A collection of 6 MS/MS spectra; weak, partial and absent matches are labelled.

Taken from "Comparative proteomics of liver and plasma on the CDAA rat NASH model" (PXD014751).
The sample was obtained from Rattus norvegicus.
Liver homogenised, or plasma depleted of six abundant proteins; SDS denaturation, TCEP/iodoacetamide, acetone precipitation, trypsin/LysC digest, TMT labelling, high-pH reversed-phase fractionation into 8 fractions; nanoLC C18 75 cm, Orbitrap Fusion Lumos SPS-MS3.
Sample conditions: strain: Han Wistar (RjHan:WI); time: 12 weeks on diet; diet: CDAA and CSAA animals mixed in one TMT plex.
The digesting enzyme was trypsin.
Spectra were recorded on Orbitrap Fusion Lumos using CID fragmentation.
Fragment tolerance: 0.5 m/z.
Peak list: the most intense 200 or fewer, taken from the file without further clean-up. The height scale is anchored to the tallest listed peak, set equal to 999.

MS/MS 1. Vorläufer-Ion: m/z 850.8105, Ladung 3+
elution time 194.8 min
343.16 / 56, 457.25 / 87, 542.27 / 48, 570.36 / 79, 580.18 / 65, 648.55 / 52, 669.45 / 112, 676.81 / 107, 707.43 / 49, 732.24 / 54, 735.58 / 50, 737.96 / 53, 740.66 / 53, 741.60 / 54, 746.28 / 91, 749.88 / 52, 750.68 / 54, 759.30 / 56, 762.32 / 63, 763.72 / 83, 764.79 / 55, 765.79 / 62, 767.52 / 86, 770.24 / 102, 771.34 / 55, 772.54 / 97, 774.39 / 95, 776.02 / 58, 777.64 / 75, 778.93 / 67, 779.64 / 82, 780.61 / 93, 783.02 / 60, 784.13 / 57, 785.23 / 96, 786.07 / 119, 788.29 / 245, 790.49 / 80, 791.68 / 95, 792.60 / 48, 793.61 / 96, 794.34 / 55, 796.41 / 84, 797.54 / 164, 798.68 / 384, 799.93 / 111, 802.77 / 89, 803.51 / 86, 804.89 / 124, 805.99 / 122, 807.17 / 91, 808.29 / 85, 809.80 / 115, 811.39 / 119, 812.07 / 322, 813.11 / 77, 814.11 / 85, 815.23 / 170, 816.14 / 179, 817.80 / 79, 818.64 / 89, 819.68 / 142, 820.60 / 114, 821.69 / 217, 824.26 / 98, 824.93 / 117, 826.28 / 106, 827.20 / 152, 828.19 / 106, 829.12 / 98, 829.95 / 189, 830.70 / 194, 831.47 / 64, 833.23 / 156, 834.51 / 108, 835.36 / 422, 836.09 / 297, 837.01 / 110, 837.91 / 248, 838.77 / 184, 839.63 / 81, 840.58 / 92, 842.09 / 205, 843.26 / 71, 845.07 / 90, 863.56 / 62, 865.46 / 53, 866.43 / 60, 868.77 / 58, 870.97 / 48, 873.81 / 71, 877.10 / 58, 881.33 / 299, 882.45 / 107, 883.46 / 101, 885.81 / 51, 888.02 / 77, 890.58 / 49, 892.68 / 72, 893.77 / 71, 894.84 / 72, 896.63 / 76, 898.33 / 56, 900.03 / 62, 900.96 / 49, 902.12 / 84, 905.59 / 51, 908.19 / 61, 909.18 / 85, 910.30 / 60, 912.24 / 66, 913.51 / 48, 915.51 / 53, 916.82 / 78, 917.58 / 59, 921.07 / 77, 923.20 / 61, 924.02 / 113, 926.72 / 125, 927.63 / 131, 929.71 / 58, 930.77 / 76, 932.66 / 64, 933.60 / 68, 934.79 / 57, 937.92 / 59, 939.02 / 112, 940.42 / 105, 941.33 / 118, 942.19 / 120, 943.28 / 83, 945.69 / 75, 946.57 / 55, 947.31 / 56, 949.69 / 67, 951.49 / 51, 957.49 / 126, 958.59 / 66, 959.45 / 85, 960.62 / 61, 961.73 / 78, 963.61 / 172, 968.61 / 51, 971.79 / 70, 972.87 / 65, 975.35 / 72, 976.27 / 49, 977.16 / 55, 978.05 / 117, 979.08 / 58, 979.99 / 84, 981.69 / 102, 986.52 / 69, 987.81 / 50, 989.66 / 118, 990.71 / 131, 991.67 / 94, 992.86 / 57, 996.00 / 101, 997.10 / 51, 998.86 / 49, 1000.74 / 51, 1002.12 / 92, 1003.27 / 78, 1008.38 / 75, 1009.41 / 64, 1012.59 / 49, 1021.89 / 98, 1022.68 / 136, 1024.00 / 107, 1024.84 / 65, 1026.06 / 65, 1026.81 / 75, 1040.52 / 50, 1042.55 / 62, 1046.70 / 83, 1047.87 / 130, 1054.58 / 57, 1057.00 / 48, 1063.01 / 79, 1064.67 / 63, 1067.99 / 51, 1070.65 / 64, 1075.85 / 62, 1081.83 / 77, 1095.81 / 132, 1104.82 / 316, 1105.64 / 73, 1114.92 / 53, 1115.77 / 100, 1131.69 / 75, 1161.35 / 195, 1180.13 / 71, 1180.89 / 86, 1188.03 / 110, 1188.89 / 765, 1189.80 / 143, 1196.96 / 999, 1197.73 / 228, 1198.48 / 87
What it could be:
* [TMT6plex]-LNLVQC[Carbamidomethyl]IQNK[TMT6plex]PLYFADR (99%)
Error: -3.8 ppm; Share of listed intensity explained: 14%; Termini: one end was not made by the enzyme
Fragment ions: 457.25 = b2; 570.36 = b3; 669.45 = b4; 797.54 = b5 or y11²⁺; 835.36 = b10²⁺; 845.07 = precursor-H2O³⁺; 881.33 = y7; 882.45 = y7 isotope; 957.49 = b6; 958.59 = b6 isotope; 1070.65 = b7; 1095.81 = b14²⁺ or y16-H2O²⁺; 1104.82 = y16²⁺; 1188.89 = b16²⁺

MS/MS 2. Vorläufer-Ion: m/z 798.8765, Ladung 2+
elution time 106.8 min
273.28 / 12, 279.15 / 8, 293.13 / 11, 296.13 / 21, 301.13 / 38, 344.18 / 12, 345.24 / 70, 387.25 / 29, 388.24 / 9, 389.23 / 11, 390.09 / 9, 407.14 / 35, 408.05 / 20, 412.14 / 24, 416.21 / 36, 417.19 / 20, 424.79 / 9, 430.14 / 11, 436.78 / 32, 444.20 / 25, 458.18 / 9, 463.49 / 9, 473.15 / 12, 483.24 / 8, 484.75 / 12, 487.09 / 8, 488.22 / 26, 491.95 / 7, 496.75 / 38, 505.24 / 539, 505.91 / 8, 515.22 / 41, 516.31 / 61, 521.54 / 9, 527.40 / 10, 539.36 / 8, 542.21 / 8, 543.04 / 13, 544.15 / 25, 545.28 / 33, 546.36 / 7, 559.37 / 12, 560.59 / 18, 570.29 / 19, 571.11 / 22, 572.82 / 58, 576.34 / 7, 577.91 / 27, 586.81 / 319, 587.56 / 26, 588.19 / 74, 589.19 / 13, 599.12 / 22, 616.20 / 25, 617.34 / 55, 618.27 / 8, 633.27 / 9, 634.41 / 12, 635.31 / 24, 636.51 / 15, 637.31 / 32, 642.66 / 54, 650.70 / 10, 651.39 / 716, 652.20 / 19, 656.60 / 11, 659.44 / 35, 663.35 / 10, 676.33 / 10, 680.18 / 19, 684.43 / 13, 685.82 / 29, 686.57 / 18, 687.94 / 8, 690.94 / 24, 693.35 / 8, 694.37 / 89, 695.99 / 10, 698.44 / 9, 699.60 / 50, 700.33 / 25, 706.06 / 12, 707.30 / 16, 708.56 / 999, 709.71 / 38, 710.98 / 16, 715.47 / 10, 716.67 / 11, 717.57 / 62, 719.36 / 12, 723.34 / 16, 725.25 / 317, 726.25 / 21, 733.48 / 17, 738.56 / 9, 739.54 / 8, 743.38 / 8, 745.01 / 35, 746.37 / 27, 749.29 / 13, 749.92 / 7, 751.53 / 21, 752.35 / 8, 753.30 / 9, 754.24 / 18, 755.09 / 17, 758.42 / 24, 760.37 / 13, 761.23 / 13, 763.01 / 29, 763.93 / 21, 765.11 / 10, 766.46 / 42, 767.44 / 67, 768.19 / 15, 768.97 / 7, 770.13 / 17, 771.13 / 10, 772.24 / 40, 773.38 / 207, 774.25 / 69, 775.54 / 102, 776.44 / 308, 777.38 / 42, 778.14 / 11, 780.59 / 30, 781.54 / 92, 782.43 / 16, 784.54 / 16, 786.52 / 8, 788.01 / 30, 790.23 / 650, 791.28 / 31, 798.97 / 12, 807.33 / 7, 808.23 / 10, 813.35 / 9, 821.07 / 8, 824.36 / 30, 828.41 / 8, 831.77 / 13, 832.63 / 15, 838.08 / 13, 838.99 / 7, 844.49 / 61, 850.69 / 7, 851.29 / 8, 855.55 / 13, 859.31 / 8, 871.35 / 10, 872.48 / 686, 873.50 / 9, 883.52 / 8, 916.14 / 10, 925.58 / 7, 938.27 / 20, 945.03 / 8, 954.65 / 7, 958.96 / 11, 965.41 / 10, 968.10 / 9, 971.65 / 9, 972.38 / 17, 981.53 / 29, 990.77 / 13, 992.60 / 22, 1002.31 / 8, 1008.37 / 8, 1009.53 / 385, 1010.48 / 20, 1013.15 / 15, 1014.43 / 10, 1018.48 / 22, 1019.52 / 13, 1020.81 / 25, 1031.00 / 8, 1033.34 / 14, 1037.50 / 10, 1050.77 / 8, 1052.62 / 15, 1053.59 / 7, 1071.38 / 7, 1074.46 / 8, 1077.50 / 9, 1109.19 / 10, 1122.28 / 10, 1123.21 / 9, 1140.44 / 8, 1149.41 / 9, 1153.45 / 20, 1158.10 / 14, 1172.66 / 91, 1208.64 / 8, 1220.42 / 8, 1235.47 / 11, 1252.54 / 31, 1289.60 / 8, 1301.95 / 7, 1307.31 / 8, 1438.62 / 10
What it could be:
* [TMT6plex]-DVTNNVHYENY (99%)
Error: -2.2 ppm; Share of listed intensity explained: 62%; Termini: one end was not made by the enzyme
Fragment ions: 296.13 = y2; 345.24 = b1; 407.14 = y3-H2O; 416.21 = a2; 444.20 = b2; 505.24 = b7²⁺; 545.28 = b3; 546.36 = b3 isotope; 586.81 = b8²⁺; 588.19 = y4; 589.19 = y4 isotope; 651.39 = b9²⁺; 659.44 = b4; 708.56 = b10²⁺; 725.25 = y5; 726.25 = y5 isotope; 773.38 = b5; 774.25 = b5 isotope; 790.23 = precursor-H2O²⁺; 824.36 = y6; 844.49 = a6; 872.48 = b6; 873.50 = b6 isotope; 981.53 = a7; 992.60 = b7-NH3; 1009.53 = b7; 1010.48 = b7 isotope; 1172.66 = b8; 1252.54 = y10

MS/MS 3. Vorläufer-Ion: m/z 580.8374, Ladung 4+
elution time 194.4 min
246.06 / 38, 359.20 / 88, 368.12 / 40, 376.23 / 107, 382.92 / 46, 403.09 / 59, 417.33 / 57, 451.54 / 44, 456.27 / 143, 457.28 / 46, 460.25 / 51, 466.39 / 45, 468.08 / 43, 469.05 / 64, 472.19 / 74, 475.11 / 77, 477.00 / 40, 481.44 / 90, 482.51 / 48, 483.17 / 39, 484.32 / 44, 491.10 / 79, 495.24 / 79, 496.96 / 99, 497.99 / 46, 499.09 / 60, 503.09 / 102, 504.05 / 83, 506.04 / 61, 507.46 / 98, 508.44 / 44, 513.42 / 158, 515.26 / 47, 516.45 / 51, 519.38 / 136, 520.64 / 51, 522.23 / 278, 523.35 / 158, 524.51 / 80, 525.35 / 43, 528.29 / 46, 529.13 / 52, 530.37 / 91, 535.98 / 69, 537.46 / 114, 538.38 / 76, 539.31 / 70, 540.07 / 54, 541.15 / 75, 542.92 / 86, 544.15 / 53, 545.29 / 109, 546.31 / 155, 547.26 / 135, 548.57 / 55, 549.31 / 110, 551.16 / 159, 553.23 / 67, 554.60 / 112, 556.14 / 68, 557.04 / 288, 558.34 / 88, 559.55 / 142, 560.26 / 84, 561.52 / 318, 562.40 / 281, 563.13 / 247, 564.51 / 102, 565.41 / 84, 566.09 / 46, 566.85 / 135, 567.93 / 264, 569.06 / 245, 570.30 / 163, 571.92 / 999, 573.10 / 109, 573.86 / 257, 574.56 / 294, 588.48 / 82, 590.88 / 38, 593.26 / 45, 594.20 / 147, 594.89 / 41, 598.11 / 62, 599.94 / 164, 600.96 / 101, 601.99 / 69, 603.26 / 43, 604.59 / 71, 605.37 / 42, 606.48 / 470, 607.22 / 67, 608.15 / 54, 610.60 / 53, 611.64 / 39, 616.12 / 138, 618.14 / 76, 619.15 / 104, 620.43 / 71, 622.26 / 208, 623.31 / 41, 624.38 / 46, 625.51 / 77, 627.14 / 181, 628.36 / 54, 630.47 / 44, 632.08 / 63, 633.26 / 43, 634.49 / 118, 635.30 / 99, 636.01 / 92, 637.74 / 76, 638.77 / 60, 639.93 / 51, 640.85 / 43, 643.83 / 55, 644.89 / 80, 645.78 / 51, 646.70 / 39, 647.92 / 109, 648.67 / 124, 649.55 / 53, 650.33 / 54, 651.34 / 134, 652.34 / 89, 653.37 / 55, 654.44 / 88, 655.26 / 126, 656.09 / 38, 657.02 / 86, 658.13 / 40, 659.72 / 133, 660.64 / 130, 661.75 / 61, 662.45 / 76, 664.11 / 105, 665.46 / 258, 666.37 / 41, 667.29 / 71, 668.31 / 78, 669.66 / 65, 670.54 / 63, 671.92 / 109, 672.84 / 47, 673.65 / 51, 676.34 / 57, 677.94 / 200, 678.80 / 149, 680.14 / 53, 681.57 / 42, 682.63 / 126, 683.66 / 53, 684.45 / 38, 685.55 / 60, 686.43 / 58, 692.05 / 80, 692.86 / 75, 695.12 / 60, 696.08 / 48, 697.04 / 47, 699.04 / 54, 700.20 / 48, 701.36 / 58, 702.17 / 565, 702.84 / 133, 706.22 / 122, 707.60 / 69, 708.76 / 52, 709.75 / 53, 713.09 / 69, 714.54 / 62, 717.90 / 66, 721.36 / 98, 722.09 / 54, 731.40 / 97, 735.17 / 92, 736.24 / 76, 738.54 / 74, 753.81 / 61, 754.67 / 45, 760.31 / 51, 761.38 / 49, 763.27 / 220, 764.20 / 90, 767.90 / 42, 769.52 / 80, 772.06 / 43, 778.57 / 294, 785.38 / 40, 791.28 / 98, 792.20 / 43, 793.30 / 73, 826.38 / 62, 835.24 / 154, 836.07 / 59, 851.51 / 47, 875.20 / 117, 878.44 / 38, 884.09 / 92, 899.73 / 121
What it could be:
* [TMT6plex]-IIPPGSGIIHQVNLEYLAR selected as M+1 (90%)
* [TMT6plex]-IIPPGSGIIHQVN[Deamidated]LEYLAR (5%)
The extra dalton could be deamidation or an isotope peak.
Share of listed intensity explained: 8%
Fragment ions (top candidate): 359.20 = y3; 456.27 = b2; 457.28 = b2 isotope; 522.23 = y4; 651.34 = y5; 671.92 = b11²⁺; 735.17 = y12²⁺; 778.57 = b13²⁺; 851.51 = b7; 878.44 = y7; 884.09 = y16²⁺; 899.73 = b15²⁺

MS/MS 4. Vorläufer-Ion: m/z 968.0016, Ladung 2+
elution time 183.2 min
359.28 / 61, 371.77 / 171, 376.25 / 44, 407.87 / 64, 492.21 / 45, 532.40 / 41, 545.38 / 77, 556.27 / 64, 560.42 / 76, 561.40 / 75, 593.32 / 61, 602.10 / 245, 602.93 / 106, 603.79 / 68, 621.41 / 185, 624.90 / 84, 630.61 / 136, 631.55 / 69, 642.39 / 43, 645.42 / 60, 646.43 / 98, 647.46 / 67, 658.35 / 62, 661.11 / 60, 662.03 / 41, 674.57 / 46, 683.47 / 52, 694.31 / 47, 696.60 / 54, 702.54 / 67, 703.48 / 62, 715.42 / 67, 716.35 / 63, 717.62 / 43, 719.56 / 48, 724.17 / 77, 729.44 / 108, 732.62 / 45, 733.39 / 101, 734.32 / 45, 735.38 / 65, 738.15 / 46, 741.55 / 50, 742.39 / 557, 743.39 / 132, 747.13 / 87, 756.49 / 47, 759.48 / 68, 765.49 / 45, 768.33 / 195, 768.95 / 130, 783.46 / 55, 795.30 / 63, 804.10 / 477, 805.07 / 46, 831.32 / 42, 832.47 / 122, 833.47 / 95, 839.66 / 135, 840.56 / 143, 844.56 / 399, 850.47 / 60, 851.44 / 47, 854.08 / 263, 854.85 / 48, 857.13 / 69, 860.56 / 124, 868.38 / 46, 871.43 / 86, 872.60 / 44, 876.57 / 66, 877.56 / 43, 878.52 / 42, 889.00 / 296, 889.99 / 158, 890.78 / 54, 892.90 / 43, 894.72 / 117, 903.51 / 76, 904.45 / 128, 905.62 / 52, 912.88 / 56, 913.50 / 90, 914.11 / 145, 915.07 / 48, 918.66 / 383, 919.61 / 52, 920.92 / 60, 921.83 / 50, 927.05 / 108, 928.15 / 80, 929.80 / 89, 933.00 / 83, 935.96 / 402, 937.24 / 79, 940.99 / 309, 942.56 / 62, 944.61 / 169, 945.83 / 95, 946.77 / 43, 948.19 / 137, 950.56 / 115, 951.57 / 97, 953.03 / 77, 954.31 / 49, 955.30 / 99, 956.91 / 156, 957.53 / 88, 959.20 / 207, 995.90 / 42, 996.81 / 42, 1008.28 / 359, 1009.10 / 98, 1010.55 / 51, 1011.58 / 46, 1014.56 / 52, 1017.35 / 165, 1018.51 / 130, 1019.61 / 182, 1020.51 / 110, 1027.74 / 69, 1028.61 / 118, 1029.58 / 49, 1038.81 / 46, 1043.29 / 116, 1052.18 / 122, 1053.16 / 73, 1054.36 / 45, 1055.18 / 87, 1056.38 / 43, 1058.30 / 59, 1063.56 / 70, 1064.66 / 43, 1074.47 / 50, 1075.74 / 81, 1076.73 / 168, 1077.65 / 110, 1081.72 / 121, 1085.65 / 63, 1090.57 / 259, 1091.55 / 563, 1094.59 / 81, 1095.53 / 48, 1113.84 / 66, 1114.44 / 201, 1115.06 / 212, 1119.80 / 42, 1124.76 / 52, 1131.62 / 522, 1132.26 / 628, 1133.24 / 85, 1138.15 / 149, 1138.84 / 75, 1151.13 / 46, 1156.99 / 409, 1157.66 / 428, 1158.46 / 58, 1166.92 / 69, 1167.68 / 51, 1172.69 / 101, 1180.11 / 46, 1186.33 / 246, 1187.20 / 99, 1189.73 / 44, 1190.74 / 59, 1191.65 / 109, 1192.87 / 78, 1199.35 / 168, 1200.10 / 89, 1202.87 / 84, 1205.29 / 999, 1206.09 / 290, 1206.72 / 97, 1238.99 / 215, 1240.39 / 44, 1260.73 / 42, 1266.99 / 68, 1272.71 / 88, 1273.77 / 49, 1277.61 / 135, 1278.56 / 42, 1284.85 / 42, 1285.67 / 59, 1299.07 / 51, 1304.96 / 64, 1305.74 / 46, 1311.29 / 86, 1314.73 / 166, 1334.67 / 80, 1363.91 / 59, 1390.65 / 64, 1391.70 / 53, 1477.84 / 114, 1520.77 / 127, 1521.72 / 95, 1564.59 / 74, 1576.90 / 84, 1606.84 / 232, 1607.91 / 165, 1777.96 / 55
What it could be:
* [TMT6plex]-EVSLADLQNDEVAFR (80%)
* something else (20%)
Fragment ions: 359.28 = b1; 376.25 = y3-NH3; 492.21 = y4; 545.38 = b3; 621.41 = y5; 658.35 = b4; 729.44 = b5; 844.56 = b6; 850.47 = y7; 957.53 = b7; 959.20 = precursor-H2O²⁺; 1085.65 = b8; 1091.55 = y9; 1206.72 = y10; 1277.61 = y11; 1278.56 = y11 isotope; 1314.73 = b10; 1390.65 = y12; 1391.70 = y12 isotope; 1477.84 = y13; 1576.90 = y14

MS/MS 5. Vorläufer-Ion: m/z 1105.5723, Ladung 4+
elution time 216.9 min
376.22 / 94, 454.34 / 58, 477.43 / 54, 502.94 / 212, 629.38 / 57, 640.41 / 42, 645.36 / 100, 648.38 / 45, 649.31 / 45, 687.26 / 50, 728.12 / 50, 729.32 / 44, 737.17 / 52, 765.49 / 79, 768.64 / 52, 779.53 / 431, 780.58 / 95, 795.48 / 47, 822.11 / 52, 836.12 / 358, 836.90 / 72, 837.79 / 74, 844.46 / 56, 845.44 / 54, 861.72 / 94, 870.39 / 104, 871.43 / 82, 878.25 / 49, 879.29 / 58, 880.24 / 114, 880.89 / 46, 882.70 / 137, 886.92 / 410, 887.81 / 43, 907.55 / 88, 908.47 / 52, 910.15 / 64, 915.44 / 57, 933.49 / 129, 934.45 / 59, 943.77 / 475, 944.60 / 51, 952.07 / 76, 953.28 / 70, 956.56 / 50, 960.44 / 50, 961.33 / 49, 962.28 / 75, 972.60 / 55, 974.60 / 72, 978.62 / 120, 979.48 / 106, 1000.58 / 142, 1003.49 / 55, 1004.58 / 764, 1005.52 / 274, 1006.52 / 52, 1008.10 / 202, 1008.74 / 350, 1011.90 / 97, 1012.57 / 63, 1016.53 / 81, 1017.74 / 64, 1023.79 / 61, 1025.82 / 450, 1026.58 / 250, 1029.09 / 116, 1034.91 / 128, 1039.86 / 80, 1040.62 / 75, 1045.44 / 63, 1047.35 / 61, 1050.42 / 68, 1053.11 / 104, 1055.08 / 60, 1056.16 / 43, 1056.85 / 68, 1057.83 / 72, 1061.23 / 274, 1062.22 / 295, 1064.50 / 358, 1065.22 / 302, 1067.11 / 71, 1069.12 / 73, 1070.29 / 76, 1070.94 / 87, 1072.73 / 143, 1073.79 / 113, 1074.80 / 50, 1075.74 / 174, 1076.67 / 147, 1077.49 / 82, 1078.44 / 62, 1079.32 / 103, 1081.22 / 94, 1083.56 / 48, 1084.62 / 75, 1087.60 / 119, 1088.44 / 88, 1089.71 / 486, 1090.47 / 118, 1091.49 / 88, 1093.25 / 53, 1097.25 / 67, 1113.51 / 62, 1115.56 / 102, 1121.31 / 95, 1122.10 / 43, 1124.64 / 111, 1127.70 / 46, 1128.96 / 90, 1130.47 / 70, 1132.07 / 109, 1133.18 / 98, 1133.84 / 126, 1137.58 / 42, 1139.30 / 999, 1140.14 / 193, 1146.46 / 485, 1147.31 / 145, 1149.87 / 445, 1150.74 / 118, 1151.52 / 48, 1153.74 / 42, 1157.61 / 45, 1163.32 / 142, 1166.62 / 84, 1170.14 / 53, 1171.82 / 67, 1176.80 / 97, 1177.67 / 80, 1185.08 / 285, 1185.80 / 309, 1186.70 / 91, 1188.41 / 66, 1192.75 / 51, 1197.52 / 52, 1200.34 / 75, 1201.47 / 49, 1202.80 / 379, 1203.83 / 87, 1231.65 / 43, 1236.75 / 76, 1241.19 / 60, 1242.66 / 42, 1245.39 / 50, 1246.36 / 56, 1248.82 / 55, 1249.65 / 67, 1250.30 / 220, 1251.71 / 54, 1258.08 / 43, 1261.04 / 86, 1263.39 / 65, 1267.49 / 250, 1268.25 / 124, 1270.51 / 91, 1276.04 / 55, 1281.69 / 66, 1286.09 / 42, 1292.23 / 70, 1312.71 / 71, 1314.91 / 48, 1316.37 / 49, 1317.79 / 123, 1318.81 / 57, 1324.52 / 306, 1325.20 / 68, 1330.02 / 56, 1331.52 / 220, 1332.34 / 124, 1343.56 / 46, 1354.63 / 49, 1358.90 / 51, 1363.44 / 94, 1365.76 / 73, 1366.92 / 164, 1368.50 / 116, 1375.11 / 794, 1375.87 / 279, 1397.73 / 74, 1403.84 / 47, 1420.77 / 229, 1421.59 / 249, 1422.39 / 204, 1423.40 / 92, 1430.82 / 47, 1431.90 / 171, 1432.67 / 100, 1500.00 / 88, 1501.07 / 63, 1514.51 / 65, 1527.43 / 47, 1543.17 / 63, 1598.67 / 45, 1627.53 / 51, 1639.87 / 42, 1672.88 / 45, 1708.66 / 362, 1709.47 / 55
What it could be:
* [TMT6plex]-SPWSMDENLMHISYEAGILENPK[TMT6plex]NQAPPGLYTK[TMT6plex] selected as M+1 (55%)
* [TMT6plex]-SPWSMDEN[Deamidated]LMHISYEAGILENPK[TMT6plex]NQAPPGLYTK[TMT6plex] (15%)
* something else (30%)
Fragment ions (top candidate): 376.22 = y1; 477.43 = y2; 502.94 = y7²⁺; 640.41 = y3; 779.53 = b11²⁺; 836.12 = b12²⁺; 886.92 = y12²⁺; 907.55 = y6; 908.47 = y6 isotope; 933.49 = b6; 934.45 = b6 isotope; 943.77 = y13²⁺; 1004.58 = y7; 1005.52 = y7 isotope; 1008.10 = y14²⁺; 1025.82 = b15²⁺; 1061.23 = b16²⁺; 1075.74 = y8; 1076.67 = y8 isotope; 1089.71 = b17²⁺; 1121.31 = y16²⁺; 1139.30 = b26³⁺; 1146.46 = b18²⁺; 1149.87 = y17²⁺; 1185.08 = y18²⁺; 1202.80 = b19²⁺; 1267.49 = b20²⁺; 1317.79 = y10; 1318.81 = y10 isotope; 1324.52 = b21²⁺; 1331.52 = y20²⁺; 1375.11 = y21²⁺; 1420.77 = b10; 1421.59 = b10 isotope; 1500.00 = y23²⁺

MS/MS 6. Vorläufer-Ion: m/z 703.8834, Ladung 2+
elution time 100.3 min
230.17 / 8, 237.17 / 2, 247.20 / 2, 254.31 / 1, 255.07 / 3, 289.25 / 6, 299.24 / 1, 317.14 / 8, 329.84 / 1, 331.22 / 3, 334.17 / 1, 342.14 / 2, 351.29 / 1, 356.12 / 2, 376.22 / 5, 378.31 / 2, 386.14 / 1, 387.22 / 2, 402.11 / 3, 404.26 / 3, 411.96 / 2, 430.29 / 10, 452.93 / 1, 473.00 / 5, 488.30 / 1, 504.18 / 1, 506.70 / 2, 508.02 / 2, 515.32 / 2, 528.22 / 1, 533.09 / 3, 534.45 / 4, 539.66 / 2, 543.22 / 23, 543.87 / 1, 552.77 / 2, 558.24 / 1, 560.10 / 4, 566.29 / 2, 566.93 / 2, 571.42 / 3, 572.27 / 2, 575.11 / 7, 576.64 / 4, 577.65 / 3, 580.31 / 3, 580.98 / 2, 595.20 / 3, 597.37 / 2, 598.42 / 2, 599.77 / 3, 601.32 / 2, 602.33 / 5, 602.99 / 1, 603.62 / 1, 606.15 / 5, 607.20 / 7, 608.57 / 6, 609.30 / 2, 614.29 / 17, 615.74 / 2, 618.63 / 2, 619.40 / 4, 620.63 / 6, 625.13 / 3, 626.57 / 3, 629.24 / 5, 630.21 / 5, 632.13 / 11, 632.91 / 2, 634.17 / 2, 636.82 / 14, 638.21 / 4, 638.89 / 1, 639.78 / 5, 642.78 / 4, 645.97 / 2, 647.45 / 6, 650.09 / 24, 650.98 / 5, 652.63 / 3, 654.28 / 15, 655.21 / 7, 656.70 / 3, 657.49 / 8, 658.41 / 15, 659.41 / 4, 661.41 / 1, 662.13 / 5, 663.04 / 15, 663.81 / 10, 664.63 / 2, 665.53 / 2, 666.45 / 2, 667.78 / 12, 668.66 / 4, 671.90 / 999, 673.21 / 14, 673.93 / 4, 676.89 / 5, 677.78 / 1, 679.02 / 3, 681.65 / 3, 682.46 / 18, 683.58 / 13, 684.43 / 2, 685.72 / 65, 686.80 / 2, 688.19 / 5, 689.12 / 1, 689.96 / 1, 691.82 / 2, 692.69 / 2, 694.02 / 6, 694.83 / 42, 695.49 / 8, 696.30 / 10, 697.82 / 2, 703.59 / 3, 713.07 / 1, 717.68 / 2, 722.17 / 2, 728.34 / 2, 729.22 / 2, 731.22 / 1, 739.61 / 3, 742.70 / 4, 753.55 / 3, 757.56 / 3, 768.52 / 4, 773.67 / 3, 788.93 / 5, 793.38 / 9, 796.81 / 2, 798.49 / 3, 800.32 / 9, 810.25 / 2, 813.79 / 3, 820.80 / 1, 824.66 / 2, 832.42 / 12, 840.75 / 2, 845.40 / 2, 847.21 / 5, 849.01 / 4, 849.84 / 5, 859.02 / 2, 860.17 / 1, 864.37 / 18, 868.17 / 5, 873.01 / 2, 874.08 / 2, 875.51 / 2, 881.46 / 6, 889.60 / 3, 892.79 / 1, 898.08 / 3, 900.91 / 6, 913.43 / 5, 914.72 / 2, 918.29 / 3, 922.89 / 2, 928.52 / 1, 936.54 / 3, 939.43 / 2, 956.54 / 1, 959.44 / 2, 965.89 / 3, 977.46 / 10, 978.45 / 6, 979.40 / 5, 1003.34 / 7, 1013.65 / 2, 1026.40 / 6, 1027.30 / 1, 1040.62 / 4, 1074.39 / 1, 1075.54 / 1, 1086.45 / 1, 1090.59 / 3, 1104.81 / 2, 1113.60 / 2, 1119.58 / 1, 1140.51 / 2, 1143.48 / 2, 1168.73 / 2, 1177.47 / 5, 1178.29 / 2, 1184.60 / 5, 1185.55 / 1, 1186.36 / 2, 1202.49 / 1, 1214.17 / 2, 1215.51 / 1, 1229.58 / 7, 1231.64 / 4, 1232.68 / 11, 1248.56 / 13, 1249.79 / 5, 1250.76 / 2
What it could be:
* [TMT6plex]-SLLAAM[Oxidation]GNTQR (90%)
Error: -2.0 ppm; Share of listed intensity explained: 3%; Termini: one end was not made by the enzyme
Fragment ions: 543.22 = b3; 694.83 = precursor-H2O²⁺